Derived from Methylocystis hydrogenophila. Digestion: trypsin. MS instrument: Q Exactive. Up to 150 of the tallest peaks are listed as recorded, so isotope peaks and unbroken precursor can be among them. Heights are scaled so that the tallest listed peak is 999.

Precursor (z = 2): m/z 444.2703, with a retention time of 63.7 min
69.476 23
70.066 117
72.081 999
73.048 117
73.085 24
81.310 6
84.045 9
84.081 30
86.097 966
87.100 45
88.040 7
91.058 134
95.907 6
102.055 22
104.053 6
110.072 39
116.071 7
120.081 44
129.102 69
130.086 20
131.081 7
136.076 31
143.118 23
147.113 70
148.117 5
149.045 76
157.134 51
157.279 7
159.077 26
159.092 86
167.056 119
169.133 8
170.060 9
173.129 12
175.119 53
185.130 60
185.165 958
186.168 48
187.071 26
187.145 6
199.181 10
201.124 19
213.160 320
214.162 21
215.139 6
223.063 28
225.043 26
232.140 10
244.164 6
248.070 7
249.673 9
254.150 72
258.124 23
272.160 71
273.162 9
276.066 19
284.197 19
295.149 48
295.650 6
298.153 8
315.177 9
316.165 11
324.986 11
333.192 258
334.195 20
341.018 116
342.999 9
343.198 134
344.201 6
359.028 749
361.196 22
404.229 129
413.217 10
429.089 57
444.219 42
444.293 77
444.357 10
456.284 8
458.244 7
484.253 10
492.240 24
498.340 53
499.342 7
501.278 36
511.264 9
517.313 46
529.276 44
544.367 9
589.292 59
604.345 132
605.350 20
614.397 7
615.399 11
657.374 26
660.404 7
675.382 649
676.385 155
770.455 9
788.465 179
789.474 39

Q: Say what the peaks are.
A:
ion	m/z
y1	147.113
y2	333.192
y3	404.229
y4	517.313
y5	604.345
y6	675.382
y7	788.465
b2	213.160
b3	284.197
y1-H2O	129.102
y1-NH3	130.086
y2-NH3	316.165
y6-H2O	657.374
y7-H2O	770.455
a2	185.165
internal AS-CO	131.081
internal LA-CO	157.134
internal AS	159.077
internal SL-CO	173.129
internal LA	185.130
internal SL	201.124
internal LAS-H2O	254.150
internal AW	258.124
internal LAS	272.160
internal ASLA	343.198
imm V	72.081
imm K-NH3	84.081
imm L/I	86.097
imm W	159.092
imm V isotope	73.085
imm L/I isotope	87.100
y1 isotope	148.117
a2 isotope	186.168
b2 isotope	214.162
internal LAS isotope	273.162
y2 isotope	334.195
internal ASLA isotope	344.201
y5 isotope	605.350
y6 isotope	676.385
y7 isotope	789.474

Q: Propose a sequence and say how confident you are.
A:
1) VLASLAWK | near certain

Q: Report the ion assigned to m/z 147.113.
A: Peak at m/z 147.113, assigned y1: the last residue (K), charge 1+.